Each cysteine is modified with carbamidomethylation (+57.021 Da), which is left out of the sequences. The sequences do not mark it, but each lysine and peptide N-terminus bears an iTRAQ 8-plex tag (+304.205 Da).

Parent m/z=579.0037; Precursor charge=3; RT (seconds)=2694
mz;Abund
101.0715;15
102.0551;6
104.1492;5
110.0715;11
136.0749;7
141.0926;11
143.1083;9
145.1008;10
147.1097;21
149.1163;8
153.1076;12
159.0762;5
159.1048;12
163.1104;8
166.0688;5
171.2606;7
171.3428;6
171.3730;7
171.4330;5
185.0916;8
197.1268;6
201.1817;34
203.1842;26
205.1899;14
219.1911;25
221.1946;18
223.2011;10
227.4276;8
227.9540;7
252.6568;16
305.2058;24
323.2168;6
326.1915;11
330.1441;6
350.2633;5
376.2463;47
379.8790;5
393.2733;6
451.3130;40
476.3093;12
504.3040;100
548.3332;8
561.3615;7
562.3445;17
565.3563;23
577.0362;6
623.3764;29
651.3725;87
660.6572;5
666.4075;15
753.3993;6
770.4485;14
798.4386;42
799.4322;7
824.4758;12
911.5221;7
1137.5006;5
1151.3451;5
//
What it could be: {"AQFFLGTTNK": "99%"}
Modifications: only the fixed ones
Calculated mass: 1733.9926 Da
Bond coverage: 8 of 9
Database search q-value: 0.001
Observed mass: 1733.989 Da
Stretches of unproven order: G6-T7
Peak assignments: [(451.31, "y1"), (565.36, "y2"), (666.41, "y3"), (824.48, "y5"), (376.25, "b1"), (504.30, "b2"), (651.37, "b3"), (798.44, "b4"), (911.52, "b5"), (548.33, "y2-NH3"), (476.31, "a2"), (623.38, "a3"), (770.45, "a4"), (159.08, "int GT"), (101.07, "immonium Q")]

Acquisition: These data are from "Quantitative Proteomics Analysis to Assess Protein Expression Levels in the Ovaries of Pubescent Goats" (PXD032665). Sample from Capra hircus. Conditions of this sample: strain: Anhui white goat; material: ovary; itraq mix: prepubertal and pubertal ovaries. The digesting enzyme was trypsin. Analysis was carried out on Q Exactive HF.